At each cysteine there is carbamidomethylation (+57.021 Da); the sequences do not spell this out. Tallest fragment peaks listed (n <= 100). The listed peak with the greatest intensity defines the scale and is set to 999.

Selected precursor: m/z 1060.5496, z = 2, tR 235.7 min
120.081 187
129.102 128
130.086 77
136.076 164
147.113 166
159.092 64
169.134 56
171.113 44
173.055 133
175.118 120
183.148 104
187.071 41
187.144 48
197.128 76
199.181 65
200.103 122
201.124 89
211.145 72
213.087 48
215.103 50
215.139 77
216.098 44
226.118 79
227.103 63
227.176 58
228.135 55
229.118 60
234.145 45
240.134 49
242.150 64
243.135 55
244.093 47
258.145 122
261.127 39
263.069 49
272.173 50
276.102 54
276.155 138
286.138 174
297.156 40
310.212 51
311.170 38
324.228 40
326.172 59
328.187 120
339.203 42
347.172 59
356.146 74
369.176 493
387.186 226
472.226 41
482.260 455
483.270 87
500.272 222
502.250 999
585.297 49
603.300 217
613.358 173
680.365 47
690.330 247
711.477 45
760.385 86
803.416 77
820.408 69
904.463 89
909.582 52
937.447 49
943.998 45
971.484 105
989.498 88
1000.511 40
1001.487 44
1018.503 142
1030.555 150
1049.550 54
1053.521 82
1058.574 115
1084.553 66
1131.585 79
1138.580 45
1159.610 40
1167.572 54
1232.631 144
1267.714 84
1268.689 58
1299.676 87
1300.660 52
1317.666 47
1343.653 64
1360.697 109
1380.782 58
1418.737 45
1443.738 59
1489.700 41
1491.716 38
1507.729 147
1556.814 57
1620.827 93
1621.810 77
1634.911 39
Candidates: {"[Carbamyl]-EITLLM[Oxidation]QTLNTLSTPEEK": 0.90}
Modifications: carbamylation on the N-terminus and oxidation on M6
Mass error: +6.0 ppm
Backbone bonds with an ion: 16 of 17
Matched peaks: 129.10 is y1-18, 130.09 is y1-17, 147.11 is y1, 173.06 is b1, 187.14 is internal-IT-28, 197.13 is internal-IT-18, 199.18 is internal-LL-28, 201.12 is internal-LS, 215.14 is internal-IT, 216.10 is internal-NT, 227.10 is internal-PE, 227.18 is internal-LL, 228.14 is internal-LN, 258.15 is a2, 261.13 is internal-LM[Oxidation], 276.10 is internal-M[Oxidation]Q, 276.16 is y2, 286.14 is b2, 356.15 is internal-PEE, 369.18 is b3-18, 387.19 is b3, 482.26 is b4-18, 500.27 is b4, 502.25 is y4, 603.30 is y5, 613.36 is b5, 690.33 is y6, 760.39 is b6, 803.42 is y7, 904.46 is y8, 971.48 is b8-18, 989.50 is b8, 1001.49 is y9-17, 1018.50 is y9, 1131.59 is y10, 1232.63 is y11, 1299.68 is b11-18, 1300.66 is b11-17, 1317.67 is b11, 1343.65 is y12-17, 1360.70 is y12, 1443.74 is y13-64, 1489.70 is y13-18, 1507.73 is y13, 1556.81 is y14-64, 1620.83 is y14

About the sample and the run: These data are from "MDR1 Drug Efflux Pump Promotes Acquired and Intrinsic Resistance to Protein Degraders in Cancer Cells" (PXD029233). The biological source of the sample is Homo sapiens. The sample: strain: SUM159; material: cancer cells; resistance: MZ1-resistant; extract: total proteome. The protease used was trypsin. Precursors were fragmented using HCD.